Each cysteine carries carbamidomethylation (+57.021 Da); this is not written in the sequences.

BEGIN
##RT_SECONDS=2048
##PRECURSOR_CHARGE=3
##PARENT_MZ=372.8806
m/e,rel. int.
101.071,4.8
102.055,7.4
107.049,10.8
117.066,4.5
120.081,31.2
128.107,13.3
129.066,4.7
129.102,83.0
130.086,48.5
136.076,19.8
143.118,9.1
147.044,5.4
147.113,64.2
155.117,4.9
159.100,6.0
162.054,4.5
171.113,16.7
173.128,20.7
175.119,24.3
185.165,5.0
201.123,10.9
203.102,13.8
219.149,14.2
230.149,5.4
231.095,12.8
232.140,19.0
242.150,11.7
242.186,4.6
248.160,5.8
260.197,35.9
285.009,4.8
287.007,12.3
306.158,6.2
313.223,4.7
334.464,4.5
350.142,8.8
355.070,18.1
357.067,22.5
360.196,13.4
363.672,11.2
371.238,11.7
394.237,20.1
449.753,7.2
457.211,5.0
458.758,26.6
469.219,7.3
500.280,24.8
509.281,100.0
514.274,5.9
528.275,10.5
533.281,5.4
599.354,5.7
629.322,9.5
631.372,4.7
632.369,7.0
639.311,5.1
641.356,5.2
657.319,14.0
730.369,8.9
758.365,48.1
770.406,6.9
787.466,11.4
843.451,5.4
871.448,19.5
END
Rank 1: VTELREELK
Estimated confidence: 99%
Mods: none; Explained intensity: 48%; Backbone bonds with an ion: 6 of 8; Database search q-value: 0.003; Protein: SAP domain-containing protein (AXG93_4363s1020, A0A176W2N2); Precursor neutral mass: 1115.620 Da; Residues whose order the peaks leave open: L4-R5
Fragment annotation: immonium E (102.055), y1-H2O (129.102), y1-NH3 (130.086), y1 (147.113), a2 (173.128), b2 (201.123), y2-H2O (242.186), y2 (260.197), y6++ (394.237), y7-H2O++ (449.753), y7++ (458.758), TELR internal (500.280), y8++ (509.281), ELRE internal (528.275), b5 (599.354), y6 (787.466)

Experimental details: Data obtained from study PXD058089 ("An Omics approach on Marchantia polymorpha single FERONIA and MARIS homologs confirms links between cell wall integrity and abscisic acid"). Organism(s): Marchantia polymorpha. Experimental condition: run type: fraction series; material: thallus with rhizoids; pooled conditions: Tak-1, Tak-2, Mpfer-1, Mpmri-1; extract: strong cation exchange fractionation; fraction: SCX fraction 8. Proteins were subjected to digestion with trypsin. Setup: Q Exactive Plus, HCD.